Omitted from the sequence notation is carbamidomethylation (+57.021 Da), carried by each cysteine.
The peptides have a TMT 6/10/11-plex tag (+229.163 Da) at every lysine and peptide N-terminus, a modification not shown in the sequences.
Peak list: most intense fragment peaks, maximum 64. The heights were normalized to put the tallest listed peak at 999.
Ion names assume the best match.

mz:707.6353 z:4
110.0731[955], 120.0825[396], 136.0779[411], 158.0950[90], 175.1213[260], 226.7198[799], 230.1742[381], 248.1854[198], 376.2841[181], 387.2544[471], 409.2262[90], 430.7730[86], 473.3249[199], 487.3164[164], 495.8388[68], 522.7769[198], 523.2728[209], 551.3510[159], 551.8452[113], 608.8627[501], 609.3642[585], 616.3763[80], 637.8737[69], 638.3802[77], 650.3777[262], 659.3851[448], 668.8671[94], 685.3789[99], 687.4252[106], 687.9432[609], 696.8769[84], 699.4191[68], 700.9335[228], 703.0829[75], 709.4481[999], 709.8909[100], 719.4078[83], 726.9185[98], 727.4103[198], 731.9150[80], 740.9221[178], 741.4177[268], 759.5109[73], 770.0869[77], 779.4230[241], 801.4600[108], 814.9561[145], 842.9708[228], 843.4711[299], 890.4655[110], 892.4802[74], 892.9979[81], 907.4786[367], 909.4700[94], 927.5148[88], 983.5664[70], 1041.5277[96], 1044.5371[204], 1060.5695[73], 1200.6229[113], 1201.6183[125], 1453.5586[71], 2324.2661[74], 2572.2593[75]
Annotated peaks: 110.0731 [imm. H] | 609.3642 [b(7)(2+) 13C] | 608.8627 [b(7)(2+)] | 387.2544 [b(3)(2+)] | 659.3851 [b(8)(2+)] | 136.0779 [imm. Y] | 120.0825 [imm. F] | 230.1742 [cleaved tag] | 907.4786 [y(7)] | 843.4711 [b(11)(2+) 13C] | 741.4177 [b(9)(2+) 13C] | 650.3777 [y(5)] | 175.1213 [y(1)] | 779.4230 [y(6)] | 842.9708 [b(11)(2+)] | 523.2728 [y(8)(2+) 13C] | 1044.5371 [y(8)] | 522.7769 [y(8)(2+)] | 740.9221 [b(9)(2+)] | 487.3164 [b(5)(2+)] | 551.3510 [b(6)(2+)] | 1201.6183 [b(17)-NH3(2+)] | 551.8452 [b(6)(2+) 13C] | 1200.6229 [y(10)] | 890.4655 [y(7)-NH3] | 409.2262 [y(3)] | 158.0950 [y(1)-NH3] | 430.7730 [b(4)(2+)] | 731.9150 [b(9)-H2O(2+)] | 892.4802 [b(12)(2+)]
Proposed sequence: KADSLQDTYFGVHQEQLYAR
Reliability: 0.99
Theoretical neutral mass: 2826.4706 Da | Cleavages seen: 15 of 19 | Neutral mass: 2826.512 Da | Residues whose order the peaks leave open: K1-D3, Q16-L17, Y18-A19

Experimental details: The sample analysed here came from Arabidopsis thaliana. The proteins were cleaved with trypsin. Instrument: Q Exactive; fragmentation: HCD.